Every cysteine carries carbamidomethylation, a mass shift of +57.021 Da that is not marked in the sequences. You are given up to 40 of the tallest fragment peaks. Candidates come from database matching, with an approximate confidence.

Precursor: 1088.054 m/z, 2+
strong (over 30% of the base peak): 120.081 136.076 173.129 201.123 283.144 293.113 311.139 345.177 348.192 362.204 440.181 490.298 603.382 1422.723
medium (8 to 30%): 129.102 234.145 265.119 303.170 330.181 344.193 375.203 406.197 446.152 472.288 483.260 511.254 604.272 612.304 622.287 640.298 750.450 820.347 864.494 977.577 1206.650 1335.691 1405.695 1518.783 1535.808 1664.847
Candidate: SLFYELSENDLNFIKQSK
P(correct): 0.99
Mods: none
Molecular formula: C99H151N23O32
Explained intensity: 96%
Bond coverage: 14 of 17
From protein: Elongation factor 2 (EEF2, P13639)
Position in protein: 76-93
Observed mass: 2174.093 Da
Order not shown by the fragments: S1-L2, N9-D10, S17-K18
Ions assigned:
ion	m/z
y2	234.15
y3	362.20
y4	490.30
y5	603.38
y6	750.45
y7	864.49
y8	977.58
y10	1206.65
y11	1335.69
y12	1422.72
y13	1535.81
y14	1664.85
b2	201.12
b3	348.19
b4	511.25
b5	640.30
y1-H2O	129.10
y3-H2O	344.19
y3-NH3	345.18
y4-H2O	472.29
y12-NH3	1405.70
y13-NH3	1518.78
b3-H2O	330.18
b5-H2O	622.29
a2	173.13
a4	483.26
a5	612.30
internal-YE-CO	265.12
internal-FY-CO	283.14
internal-YE	293.11
internal-FY	311.14
internal-LNF	375.20
internal-YEL	406.20
internal-FYE	440.18
internal-SEND	446.15
F immonium	120.08
Y immonium	136.08

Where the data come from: Organism(s): Homo sapiens. The sample: clinical group: histologically normal; time: fetal; material: liver; extract: basic reversed-phase peptide fractionation; method: basic reversed-phase fractionation, LTQ Orbitrap Elite; fraction: 14. Acquired with HCD fragmentation.